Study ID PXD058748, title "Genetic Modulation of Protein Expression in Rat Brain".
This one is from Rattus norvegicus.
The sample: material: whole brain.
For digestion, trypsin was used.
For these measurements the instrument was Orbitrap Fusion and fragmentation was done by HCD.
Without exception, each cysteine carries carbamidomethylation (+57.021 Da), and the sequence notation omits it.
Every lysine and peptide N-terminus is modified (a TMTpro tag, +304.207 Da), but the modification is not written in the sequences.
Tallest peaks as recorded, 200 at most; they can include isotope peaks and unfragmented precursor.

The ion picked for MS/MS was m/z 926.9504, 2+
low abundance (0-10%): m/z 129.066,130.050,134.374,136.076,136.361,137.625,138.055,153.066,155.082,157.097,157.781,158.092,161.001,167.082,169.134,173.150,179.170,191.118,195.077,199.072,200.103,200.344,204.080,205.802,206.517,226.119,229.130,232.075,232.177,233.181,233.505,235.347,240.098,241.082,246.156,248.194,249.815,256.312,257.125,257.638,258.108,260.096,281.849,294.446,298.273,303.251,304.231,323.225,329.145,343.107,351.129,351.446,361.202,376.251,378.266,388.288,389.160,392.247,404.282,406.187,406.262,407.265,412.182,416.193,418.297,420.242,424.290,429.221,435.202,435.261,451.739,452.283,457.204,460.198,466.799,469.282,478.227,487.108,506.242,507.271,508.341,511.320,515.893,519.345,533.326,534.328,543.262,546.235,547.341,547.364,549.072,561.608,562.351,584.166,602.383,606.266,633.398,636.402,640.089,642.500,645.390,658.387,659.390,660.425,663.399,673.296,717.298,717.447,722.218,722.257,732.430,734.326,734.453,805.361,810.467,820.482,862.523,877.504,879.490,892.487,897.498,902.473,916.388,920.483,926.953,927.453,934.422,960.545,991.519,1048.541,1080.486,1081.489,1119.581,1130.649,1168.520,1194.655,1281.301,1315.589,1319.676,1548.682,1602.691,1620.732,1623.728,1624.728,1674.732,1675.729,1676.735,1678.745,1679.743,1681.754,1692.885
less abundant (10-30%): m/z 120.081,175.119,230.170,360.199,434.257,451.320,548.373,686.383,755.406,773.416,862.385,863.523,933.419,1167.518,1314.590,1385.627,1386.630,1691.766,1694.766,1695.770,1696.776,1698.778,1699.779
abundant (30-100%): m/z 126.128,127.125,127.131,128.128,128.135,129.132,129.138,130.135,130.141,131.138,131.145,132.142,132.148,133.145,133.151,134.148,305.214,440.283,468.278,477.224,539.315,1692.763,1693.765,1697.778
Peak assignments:
- 175.119: y1 +R
- 246.156: y2 +A
- 406.187: y3 +C
- 477.224: y4 +A
- 606.266: y5 +E
- 734.326: y6 +Q
- 805.361: y7 +A
- 862.385: y8 +G
- 933.419: y9 +A
- 1080.486: y10 +F
- 1167.518: y11 +S
- 1314.590: y12 +F
- 1385.627: y13 +A
- 468.278: b1 +Y
- 539.315: b2 +A
- 686.383: b3 +F
- 773.416: b4 +S
- 920.483: b5 +F
- 991.519: b6 +A
- 1048.541: b7 +G
- 1119.581: b8 +A
- 158.092: y1-NH3
- 229.130: y2-NH3
- 389.160: y3-NH3
- 460.198: y4-NH3
- 717.298: y6-NH3
- 916.388: y9-NH3
- 755.406: b4-H2O
- 902.473: b5-H2O
- 440.283: a1
- 511.320: a2
- 658.387: a3
- 892.487: a5
- 926.953: parent²⁺
- 129.066: internal-AG
- 200.103: internal-AQ
- 204.080: internal-AC-CO
- 232.075: internal-AC
- 240.098: internal-QE-H2O
- 257.125: internal-GAQ
- 258.108: internal-QE
- 329.145: internal-AQE
- 120.081: Imm-F
- 136.076: Imm-Y
- 305.214: intact tag
- 126.128: reporter
- 127.125: reporter
- 127.131: reporter
- 128.128: reporter
- 128.135: reporter
- 129.132: reporter
- 129.138: reporter
- 130.135: reporter
- 130.141: reporter
- 131.138: reporter
- 131.145: reporter
- 132.142: reporter
- 132.148: reporter
- 133.145: reporter
- 133.151: reporter
- 134.148: reporter
- 469.282: b1 M+1
- 478.227: y4 M+1
- 659.390: a3 M+1
- 927.453: parent²⁺ M+1
- 934.422: y9 M+1
- 1081.489: y10 M+1
- 1168.520: y11 M+1
- 1315.589: y12 M+1
- 1386.630: y13 M+1
Match: YAFSFAGAQEACAR, probability 99%
Chemical formula: C76[13C]7H122N20[15N]2O24S | Backbone bonds with an ion: 13 of 13 | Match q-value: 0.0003 | Source protein: Brevican core protein (Bcan, P55068) | Position in protein: 167-180 | Protein's organism: Rattus norvegicus | Order not shown by the fragments: none